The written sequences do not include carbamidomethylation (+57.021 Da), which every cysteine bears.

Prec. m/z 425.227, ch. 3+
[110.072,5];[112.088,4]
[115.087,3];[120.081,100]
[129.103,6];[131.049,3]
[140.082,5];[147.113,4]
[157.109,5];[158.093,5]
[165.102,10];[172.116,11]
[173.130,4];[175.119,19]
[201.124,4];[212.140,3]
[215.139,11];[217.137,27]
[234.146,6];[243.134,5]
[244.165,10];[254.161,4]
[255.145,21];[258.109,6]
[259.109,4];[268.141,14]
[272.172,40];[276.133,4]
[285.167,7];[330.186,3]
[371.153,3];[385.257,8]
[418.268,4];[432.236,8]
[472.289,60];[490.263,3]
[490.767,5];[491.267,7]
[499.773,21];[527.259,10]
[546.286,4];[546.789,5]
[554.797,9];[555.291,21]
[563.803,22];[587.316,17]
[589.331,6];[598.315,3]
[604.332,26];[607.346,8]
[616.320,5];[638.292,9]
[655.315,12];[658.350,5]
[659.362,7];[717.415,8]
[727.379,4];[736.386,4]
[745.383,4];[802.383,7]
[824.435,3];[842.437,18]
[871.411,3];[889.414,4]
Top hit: FQRPSADSLPR, probability 99%
Share of listed intensity explained: 64%
Source protein: C3a anaphylatoxin chemotactic receptor (C3AR1, Q16581)
Location: 234-244
Species: Homo sapiens
Measured neutral mass: 1272.659 Da
Marked peaks: {"175.119": "y1 +R", "272.172": "y2 +P", "385.257": "y3 +L", "472.289": "y4 +S", "587.316": "y5 +D", "658.350": "y6 +A", "745.383": "y7 +S", "842.437": "y8 +P", "499.773": "y9^2+ +R", "563.803": "y10^2+ +Q", "276.133": "b2 +FQ", "432.236": "b3 +R", "616.320": "b5 +PS", "802.383": "b7 +AD", "889.414": "b8 +S", "157.109": "y1-18", "158.093": "y1-17", "254.161": "y2-18", "255.145": "y2-17", "727.379": "y7-18", "490.767": "y9-18^2+", "554.797": "y10-18^2+", "555.291": "y10-17^2+", "259.109": "b2-17", "598.315": "b5-18", "871.411": "b8-18", "173.130": "int. SL-28", "201.124": "int. SL", "285.167": "int. QR", "371.153": "int. PSAD", "112.088": "R-17 immonium", "120.081": "F immonium"}

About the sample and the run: Taxon: Homo sapiens. Fragmentation method: HCD.